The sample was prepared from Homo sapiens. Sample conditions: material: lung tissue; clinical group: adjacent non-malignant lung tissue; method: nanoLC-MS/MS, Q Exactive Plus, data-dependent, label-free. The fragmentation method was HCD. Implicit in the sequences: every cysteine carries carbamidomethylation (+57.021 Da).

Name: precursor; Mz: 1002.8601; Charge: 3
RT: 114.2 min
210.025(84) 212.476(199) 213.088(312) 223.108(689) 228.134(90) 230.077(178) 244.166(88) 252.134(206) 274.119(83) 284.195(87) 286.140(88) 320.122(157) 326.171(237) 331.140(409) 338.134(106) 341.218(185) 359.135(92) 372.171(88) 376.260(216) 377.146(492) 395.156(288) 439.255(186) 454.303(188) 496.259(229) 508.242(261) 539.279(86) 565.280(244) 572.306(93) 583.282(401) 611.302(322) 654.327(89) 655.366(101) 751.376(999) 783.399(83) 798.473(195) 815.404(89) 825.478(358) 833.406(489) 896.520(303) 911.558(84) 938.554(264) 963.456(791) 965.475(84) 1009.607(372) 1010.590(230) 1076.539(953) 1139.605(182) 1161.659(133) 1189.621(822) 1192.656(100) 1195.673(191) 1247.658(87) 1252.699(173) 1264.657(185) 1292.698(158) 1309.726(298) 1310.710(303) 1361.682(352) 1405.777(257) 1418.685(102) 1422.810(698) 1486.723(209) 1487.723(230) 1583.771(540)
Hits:
1. GLLGLLEELAWNLPPGPFSPAPDLLGDGF via the M+1 peak | 90%
Share of listed intensity explained: 48%
Source protein: Placenta-specific protein 9 (PLAC9, Q5JTB6)
Protein positions: 69-97
Observed mass: 3005.558 Da (M+1 peak)
Residues whose order the peaks leave open: G1-L3, L6-E8, P15-A21, P22-L24, G28-F29
Labelled peaks: 1422.810 b13+ | 223.108 y2+ | 1583.771 y16+ | 377.146 y4-H2O+ | 833.406 y8+ | 1009.607 b10+ | 825.478 b8+ | 611.302 int. PDLLGD | 1309.726 b12+ | 395.156 y4+ | 938.554 b9+ | 508.242 y5+ | 1405.777 b13-NH3+ | 326.171 int. PDL | 1487.723 y15+ iso1 | 496.259 int. PPGPF | 1486.723 y15+ | 252.134 int. PPG | 1195.673 b11+ | 454.303 b5+ | 439.255 int. PDLL | 341.218 b4+ | 230.077 int. GDG | 1292.698 b12-NH3+ | 320.122 y3-H2O+ | 338.134 y3+ | 815.404 y8-H2O+ | 286.140 int. LGD | 284.195 b3+